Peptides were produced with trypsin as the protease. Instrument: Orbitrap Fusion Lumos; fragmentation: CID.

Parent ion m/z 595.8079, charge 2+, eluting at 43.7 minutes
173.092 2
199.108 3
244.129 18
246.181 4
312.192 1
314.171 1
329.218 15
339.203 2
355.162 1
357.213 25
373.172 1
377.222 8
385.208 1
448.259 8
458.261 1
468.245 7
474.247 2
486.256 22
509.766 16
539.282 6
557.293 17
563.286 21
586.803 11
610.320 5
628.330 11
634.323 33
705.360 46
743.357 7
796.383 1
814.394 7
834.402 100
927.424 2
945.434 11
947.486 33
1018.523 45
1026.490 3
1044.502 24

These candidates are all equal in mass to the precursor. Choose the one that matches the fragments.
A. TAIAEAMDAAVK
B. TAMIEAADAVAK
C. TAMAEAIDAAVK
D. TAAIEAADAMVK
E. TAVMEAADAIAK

D - TAAIEAADAMVK.

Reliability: 0.99
Annotated peaks: 173.092 -> b2; 244.129 -> b3; 246.181 -> y2; 314.171 -> int(AIE); 329.218 -> a4; 339.203 -> b4-H2O; 357.213 -> b4; 377.222 -> y3; 385.208 -> int(AAIE); 448.259 -> y4; 458.261 -> a5; 468.245 -> b5-H2O; 474.247 -> y9(2+); 486.256 -> b5; 509.766 -> y10(2+); 539.282 -> b6-H2O; 557.293 -> b6; 563.286 -> y5; 586.803 -> precursor-H2O(2+); 610.320 -> b7-H2O; 628.330 -> b7; 634.323 -> y6; 705.360 -> y7; 743.357 -> b8; 796.383 -> b9-H2O; 814.394 -> b9; 834.402 -> y8; 927.424 -> b10-H2O; 945.434 -> b10; 947.486 -> y9; 1018.523 -> y10; 1026.490 -> b11-H2O; 1044.502 -> b11